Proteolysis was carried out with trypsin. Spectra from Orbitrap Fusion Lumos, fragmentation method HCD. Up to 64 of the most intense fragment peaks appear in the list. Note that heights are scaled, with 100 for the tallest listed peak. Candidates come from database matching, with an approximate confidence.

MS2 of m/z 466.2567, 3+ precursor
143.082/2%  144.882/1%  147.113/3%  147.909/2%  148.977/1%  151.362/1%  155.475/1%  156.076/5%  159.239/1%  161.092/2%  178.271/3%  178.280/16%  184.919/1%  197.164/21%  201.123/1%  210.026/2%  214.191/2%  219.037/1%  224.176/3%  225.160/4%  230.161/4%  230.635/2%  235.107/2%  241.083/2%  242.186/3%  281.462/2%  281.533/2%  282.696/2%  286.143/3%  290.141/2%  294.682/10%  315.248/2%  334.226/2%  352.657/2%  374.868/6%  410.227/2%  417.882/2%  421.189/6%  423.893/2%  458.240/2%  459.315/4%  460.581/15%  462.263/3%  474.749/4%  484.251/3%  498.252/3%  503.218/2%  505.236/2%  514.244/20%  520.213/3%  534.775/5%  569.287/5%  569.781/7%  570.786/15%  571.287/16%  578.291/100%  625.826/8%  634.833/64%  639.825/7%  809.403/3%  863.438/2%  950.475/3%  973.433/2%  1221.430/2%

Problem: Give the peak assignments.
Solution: y1 +K 147.11 | y3 +RR 459.32 | y3^2+ 230.16 | y4^2+ +E 294.68 | y7^2+ +SYE 484.25 | y8^2+ +T 534.78 | y9^2+ +S 578.29 | y10^2+ +I 634.83 | b2 +KI 242.19 | b7 809.40 | b10^2+ +ERR 625.83 | y6-NH3 863.44 | y7-NH3 950.48 | y9-H2O^2+ 569.29 | y9-NH3^2+ 569.78 | b2-H2O 224.18 | b2-NH3 225.16 | a2 214.19 | precursor-NH3^3+ 460.58 | int. IS 201.12

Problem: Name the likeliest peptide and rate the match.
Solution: KISTSYEERRK
Certainty: firm
Lower-ranked matches: none found

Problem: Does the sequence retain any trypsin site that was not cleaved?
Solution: Missed cleavages: 3; C-terminal to K1, R9 and R10.

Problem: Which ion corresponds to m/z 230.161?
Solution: The peak at m/z 230.161 is y3^2+: the last 3 residues (RRK), charge 2+.

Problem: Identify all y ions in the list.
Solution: y1, y3, y4, y7, y8, y9 and y10.